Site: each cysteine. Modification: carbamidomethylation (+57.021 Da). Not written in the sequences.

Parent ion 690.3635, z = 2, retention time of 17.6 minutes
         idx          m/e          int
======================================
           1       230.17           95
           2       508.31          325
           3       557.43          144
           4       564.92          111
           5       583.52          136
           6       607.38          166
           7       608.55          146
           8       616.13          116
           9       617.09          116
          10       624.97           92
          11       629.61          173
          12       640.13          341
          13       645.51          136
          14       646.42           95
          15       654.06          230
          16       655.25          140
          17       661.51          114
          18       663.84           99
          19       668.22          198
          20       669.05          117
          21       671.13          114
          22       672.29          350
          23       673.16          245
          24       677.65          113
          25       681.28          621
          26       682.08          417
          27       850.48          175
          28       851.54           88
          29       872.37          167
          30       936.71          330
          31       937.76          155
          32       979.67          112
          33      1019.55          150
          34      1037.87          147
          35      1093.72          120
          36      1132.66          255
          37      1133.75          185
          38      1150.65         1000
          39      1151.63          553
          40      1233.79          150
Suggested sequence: TKGNENEVFLTK, confident
Bonds covered: 10 of 11 | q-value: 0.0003 | From protein: Serine protease Do-like HtrA (htrA, O34358) | Position in protein: 10-21 | Neutral mass: 1378.712 Da
Fragment ions: 230.17 is b2 | 508.31 is y4 | 607.38 is y5 | 640.13 is y11^2 | 681.28 is precursor-H2O^2 | 850.48 is y7 | 851.54 is y7 iso1 | 872.37 is b8 | 979.67 is y8 | 1019.55 is b9 | 1093.72 is y9 | 1132.66 is b10 | 1133.75 is b10 iso1 | 1150.65 is y10 | 1151.63 is y10 iso1 | 1233.79 is b11

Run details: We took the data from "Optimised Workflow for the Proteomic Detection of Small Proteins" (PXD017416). Species sampled: Bacillus subtilis subsp. subtilis str. 168. Conditions of this sample: strain: 168 trp+; material: cells (intracellular proteins); extract: Arg-C digest; method: LTQ Orbitrap Elite, CID. Fragmented using CID. The fragment scans are low resolution (about ±0.5 m/z).